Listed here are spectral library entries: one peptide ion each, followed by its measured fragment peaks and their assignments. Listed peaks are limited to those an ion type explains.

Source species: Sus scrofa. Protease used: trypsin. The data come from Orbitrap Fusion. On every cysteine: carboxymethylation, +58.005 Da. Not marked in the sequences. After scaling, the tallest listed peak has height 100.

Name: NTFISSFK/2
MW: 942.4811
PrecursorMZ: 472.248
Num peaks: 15
120.082 91 immonium F
129.104 68 y1-H2O+
130.088 32 y1-NH3+
147.114 58 y1+
188.105 49 a2+
198.090 12 b2-H2O+
216.101 28 b2+
277.157 9 y2-NH3+
294.185 37 y2+
345.160 10 b3-H2O+
381.219 33 y3+
468.252 100 y4+
581.337 86 y5+
632.309 15 b6-H2O+
728.408 67 y6+
Confidence: 0.99